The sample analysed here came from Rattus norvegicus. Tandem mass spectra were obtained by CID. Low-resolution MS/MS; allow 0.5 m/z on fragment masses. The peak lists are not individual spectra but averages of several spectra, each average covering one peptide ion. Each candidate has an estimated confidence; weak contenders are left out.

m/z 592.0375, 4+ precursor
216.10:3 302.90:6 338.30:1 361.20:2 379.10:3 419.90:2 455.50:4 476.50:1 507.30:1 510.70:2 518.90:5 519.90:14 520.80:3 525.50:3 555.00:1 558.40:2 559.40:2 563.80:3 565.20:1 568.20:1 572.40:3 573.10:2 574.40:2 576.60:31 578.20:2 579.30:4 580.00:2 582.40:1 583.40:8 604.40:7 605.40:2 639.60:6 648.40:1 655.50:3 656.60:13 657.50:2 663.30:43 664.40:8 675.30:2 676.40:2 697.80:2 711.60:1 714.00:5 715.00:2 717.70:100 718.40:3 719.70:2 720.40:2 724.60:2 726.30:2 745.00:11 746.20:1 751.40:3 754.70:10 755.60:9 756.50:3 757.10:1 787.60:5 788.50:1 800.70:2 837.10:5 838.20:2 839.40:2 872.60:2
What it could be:
1. NTYADKVFDC[+57.0215]IEAYAPGFKR, probability 99%
Mods: carbamidomethylation on C10
Formula: C107H157N27O32S
Share of listed intensity explained: 62%
Backbone bonds with an ion: 8 of 19
Source protein: Pyridine nucleotide-disulfide oxidoreductase domain-containing protein 2 (Pyroxd2, Q68FT3)
Order not fixed by the main ion series: N1-T2, A4-V7, E12-A15, P16-R20
Assigned peaks:
ion	m/z
b2	216.10
b3	379.10
y9 2+	519.90
y10 2+	576.60
y5	604.40
y5 isotope	605.40
y11 2+	656.60
y17 3+	663.30
y12 2+	714.00
y18 3+	717.70
y19-H2O 3+	745.00
y13 2+	787.60